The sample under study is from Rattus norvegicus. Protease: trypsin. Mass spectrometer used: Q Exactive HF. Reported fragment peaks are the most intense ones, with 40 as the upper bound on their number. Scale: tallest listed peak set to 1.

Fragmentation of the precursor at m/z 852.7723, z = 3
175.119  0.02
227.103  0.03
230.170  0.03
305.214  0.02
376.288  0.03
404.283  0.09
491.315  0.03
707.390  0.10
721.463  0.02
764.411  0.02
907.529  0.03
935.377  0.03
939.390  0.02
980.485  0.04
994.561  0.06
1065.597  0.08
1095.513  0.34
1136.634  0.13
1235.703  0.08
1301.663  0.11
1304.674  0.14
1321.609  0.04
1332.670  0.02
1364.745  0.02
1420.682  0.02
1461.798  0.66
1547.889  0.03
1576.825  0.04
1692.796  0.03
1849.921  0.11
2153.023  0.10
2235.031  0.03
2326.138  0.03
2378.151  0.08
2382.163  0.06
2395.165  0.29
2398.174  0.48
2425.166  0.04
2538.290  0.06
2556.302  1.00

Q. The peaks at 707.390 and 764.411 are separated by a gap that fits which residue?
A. Between the peaks lies a gap of 57.021, matching glycine (G), for which the residue mass is 57.021.

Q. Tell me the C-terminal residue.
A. Arginine, i.e. R.

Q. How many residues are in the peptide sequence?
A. 19 residues.

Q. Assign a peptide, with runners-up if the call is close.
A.
#1 (tmtpro)-VSTN(deam)GSEDPEVAASGENK(tmtpro)R, 0.98

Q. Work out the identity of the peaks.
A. 175.119: y1 | 227.103: int(PE) | 305.214: cleaved tag | 376.288: a1 | 404.283: b1 | 491.315: b2 | 707.390: b4 | 721.463: y3 | 764.411: b5 | 907.529: y5 | 980.485: b7 | 994.561: y6 | 1065.597: y7 | 1095.513: b8 | 1136.634: y8 | 1235.703: y9 | 1321.609: b10 | 1364.745: y10 | 1420.682: b11 | 1461.798: y11 | 1576.825: y12 | 1849.921: y15 | 2153.023: y18 | 2556.302: p